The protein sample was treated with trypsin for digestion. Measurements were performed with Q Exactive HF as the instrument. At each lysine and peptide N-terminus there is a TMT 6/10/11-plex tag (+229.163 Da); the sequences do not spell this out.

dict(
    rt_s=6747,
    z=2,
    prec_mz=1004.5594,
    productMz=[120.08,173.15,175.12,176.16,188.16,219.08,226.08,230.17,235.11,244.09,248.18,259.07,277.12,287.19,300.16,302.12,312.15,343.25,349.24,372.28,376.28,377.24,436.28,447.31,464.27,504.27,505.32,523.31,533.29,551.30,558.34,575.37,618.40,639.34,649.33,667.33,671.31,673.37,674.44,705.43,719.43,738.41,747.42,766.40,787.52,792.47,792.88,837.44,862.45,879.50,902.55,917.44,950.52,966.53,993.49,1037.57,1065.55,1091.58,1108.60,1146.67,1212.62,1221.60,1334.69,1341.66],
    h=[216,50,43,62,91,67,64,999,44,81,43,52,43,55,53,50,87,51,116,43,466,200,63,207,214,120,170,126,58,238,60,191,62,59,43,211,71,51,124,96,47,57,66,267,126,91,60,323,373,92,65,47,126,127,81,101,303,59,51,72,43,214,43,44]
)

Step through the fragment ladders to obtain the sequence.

Given a precursor m/z of 1004.5594 and a charge of 2+, the neutral mass equals 2007.104 Da.

With water plus a proton (19.018) as the starting point, the y ladder from the C-terminus reads:
y1 376.28: +357.26 = K(+229.16)
y2 447.31: +71.03 = A
y3 575.37: +128.06 = Q
y4 674.44: +99.07 = V
y5 787.52: +113.08 = L/I
y6 902.55: +115.03 = D
y8 1146.67: +244.12 = a gap that fits F + P, or L/I + M (order open)
Difference between MH+ and the last y ion: 861.44 = a gap of unknown composition

Stepping through the b ions from the N-terminus, beginning from a proton (1.007):
b1 377.24: +376.23 = F with the terminal +229.16
b2 464.27: +87.03 = S
b3 551.30: +87.03 = S
b5 747.42: +196.12 = a gap that fits P + V (order open)
b6 862.45: +115.03 = D
b7 993.49: +131.04 = M
b9 1221.60: +228.11 = a gap that fits D + L/I, or E + V, or M + P (order open)
b10 1334.69: +113.09 = L/I

Joining the ladders at b 993.49 and y 902.55: 113.08 = L/I

Together the steps give FSS(196.12 Da)DMLDLVQAK, with each open stretch written as its mass. Read L as L or I.

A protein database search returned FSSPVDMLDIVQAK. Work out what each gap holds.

Gap 196.12 -> PV (196.121)
Calculated mass 2007.112 Da; observed 2007.104 Da.

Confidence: 0.99
Labelled peaks: 376.28 y1 | 447.31 y2 | 575.37 y3 | 674.44 y4 | 787.52 y5 | 902.55 y6 | 1146.67 y8 | 377.24 b1 | 464.27 b2 | 551.30 b3 | 747.42 b5 | 862.45 b6 | 993.49 b7 | 1221.60 b9 | 1334.69 b10 | 558.34 y3-NH3 | 533.29 b3-H2O | 349.24 a1 | 436.28 a2 | 523.31 a3 | 719.43 a5 | 312.15 int(PVD) | 671.31 int(PVDMLD) | 120.08 imm(F) | 230.17 tag ion